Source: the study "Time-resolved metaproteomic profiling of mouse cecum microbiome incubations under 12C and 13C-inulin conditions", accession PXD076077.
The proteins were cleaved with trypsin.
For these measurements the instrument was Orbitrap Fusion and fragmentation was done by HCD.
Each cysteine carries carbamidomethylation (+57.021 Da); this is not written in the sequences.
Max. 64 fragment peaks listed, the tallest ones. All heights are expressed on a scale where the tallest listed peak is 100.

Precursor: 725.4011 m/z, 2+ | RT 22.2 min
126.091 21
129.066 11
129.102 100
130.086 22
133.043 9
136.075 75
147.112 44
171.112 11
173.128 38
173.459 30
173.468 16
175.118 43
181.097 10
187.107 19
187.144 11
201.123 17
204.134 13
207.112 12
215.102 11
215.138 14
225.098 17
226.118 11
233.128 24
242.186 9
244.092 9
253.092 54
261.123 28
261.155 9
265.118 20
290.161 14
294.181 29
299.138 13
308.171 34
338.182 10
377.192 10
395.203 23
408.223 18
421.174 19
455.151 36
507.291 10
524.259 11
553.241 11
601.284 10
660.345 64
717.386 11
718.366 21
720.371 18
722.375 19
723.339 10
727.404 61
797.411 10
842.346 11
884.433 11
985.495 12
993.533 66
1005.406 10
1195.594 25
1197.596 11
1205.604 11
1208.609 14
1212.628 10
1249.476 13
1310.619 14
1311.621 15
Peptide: KLEDDKTIVNFK, 0.90
Molecular formula: C65H108N16O21; Monoisotopic mass: 1448.7875 Da; Matched intensity: 18%; Bonds covered: 6 of 11; Observed mass: 1448.788 Da; Residues the ladder does not order: K1-L2, E3-D5, K6-I8
Fragment matches: 129.10 is y1-H2O, 130.09 is y1-NH3, 147.11 is y1, 242.19 is b2, 294.18 is y2, 408.22 is y3, 507.29 is y4, 601.28 is b5, 1208.61 is y10